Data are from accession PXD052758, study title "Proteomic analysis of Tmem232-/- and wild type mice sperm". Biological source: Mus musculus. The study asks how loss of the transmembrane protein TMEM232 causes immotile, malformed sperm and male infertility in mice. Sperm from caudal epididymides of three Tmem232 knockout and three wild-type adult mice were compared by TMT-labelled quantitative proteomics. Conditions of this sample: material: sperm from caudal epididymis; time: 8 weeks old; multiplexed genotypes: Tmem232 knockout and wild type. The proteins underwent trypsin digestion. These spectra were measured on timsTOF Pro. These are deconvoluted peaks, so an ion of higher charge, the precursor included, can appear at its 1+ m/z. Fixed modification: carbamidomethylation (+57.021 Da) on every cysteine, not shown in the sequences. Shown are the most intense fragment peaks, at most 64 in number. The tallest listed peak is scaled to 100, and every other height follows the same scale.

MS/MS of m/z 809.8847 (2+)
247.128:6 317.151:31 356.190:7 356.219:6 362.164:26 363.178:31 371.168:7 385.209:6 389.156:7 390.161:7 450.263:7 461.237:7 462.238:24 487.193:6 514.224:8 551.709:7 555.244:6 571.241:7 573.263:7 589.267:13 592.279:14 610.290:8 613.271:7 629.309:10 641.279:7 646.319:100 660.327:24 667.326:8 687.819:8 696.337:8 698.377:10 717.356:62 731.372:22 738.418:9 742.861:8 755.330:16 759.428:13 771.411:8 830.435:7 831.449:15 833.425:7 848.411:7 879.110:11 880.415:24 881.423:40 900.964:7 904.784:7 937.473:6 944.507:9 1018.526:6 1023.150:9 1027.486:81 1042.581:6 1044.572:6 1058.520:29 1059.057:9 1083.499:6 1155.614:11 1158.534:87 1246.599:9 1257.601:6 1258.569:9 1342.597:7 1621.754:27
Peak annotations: 362.164: b3 | 371.168: internal PWS | 461.237: b4 | 592.279: b5 | 629.309: y10^2 | 646.319: y5 | 717.356: y6 | 880.415: y7 | 1027.486: y8 | 1158.534: y9 | 1257.601: y10
Match: DVFVMFYAPWSEK
P(correct): 99%
Molecular formula: C79H107N15O20S; Precursor error: +0.7 ppm; Explained intensity: 42%; Backbone bonds with an ion: 6 of 12; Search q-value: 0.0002; Taxon: Mus musculus; Observed mass: 1617.755 Da; Residues the ladder does not order: D1-F3, P9-K13